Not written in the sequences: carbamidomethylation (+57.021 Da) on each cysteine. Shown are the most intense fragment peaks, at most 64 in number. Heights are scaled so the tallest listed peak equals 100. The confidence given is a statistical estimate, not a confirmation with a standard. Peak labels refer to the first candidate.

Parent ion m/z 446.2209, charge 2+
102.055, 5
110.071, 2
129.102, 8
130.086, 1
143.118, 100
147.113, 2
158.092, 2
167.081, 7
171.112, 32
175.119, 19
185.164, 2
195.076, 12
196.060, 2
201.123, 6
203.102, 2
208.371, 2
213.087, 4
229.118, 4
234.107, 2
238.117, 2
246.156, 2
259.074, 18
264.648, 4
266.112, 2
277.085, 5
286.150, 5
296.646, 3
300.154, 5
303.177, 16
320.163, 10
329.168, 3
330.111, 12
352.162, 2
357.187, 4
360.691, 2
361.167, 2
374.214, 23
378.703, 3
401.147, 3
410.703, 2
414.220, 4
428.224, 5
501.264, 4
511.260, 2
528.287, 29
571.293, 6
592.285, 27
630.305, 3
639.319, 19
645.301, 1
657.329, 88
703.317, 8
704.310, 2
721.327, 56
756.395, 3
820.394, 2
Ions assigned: 175.119: y1 +R, 303.177: y2 +Q, 374.214: y3 +A, 592.285: y5 +M(+15.99)A, 296.646: y5^2, 721.327: y6 +E, 361.167: y6^2, 820.394: y7 +V, 410.703: y7^2, 171.112: b2 +AV, 300.154: b3 +E, 158.092: y1-NH3, 286.150: y2-NH3, 357.187: y3-NH3, 428.224: y4-NH3, 528.287: y5-CH4SO, 264.648: y5-CH4SO^2, 657.329: y6-CH4SO, 703.317: y6-H2O, 329.168: y6-CH4SO^2, 352.162: y6-H2O^2, 756.395: y7-CH4SO, 378.703: y7-CH4SO^2, 143.118: a2, 414.220: p-CH4SO^2, 201.123: int(VE-CO), 229.118: int(VE), 259.074: int(EM(+15.99)-H2O), 277.085: int(EM(+15.99)), 102.055: imm E
Putative peptide: AVEM(+15.99)AAQR
Chance of being right: 99%
Modifications: oxidation on M4
Monoisotopic mass: 890.4280 Da
Precursor error: -0.8 ppm
Intensity explained: 81%
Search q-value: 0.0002
Observed mass: 890.427 Da
Residues the ladder does not order: M4-A5

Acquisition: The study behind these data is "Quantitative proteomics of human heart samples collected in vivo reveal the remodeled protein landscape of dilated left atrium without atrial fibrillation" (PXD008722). The sample analysed here came from Homo sapiens. Sample conditions: material: right atrium biopsy; clinical group: mitral valve regurgitation; fraction: 3. The enzyme used for digestion was trypsin. The instrument in this experiment was Q Exactive; ions were fragmented by HCD.